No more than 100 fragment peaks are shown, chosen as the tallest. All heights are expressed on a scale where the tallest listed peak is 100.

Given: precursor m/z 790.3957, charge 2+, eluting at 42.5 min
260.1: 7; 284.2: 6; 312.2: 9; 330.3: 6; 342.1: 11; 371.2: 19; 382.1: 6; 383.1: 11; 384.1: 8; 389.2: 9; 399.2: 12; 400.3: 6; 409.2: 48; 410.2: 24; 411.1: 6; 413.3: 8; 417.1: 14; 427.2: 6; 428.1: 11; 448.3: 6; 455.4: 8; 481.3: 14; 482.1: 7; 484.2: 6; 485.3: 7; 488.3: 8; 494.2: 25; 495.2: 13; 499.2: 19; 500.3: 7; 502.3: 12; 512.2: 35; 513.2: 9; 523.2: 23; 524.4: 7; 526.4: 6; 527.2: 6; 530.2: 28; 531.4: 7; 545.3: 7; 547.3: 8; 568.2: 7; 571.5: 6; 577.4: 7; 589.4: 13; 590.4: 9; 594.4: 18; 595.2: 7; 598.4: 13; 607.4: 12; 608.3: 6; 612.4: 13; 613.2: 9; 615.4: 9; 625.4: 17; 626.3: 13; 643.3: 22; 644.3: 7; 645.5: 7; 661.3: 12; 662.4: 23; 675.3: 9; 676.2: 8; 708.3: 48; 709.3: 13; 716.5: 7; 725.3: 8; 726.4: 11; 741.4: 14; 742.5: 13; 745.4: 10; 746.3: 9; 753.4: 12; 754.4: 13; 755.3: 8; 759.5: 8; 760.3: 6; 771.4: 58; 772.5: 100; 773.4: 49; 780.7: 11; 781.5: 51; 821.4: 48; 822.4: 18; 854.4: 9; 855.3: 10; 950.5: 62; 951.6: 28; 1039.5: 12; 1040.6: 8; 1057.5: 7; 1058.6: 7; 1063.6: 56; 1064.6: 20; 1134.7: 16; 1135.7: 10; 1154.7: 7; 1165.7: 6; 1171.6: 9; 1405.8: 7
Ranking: {"ETNTALELNANPHR": "secure, 99%"}
Mods: none; Theoretical neutral mass: 1578.7750 Da; Mass error: +1.1 ppm; Share of listed intensity explained: 39%; Bond coverage: 10 of 13; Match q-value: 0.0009; From protein: DNA polymerase beta (HNR31_000492, A0A7V9Z498); Residues the ladder does not order: E1-T2, N3-T4, H13-R14
Matched peaks: y(2) +HR 312.2, y(3) +P 409.2, y(4) +N 523.2, y(5) +A 594.4, y(6) +N 708.3, y(7) +L 821.4, y(8) +E 950.5, y(9) +L 1063.6, y(10) +A 1134.7, y(12)(2+) +NT 675.3, b(7) 759.5, b(10) +LNA 1057.5, b(11) +N 1171.6, b(4)-H2O 428.1, b(5)-H2O 499.2, b(7)-H2O 741.4, b(8)-H2O 854.4, b(8)-NH3 855.3, b(10)-H2O 1039.5, precursor-H2O(2+) 781.5, y(4) isotope 524.4, y(6) isotope 709.3, y(7) isotope 822.4, y(8) isotope 951.6, b(10)-H2O isotope 1040.6, y(9) isotope 1064.6, y(10) isotope 1135.7

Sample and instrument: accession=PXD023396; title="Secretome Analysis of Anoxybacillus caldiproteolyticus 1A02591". Biological source: Thermaerobacillus caldiproteolyticus. Sample conditions: strain: 1A02591; material: culture supernatant (secretome); medium: casein medium (0.3% casein, 0.2% yeast extract, artificial seawater, pH 7.5); time: 12 h growth at 55°C; extract: TCA/acetone precipitated proteins, trypsin digest; genome: JAEILW000000000. The digestion used trypsin. Data were collected with CID fragmentation on LTQ Orbitrap Elite. Fragment tolerance: 0.5 m/z.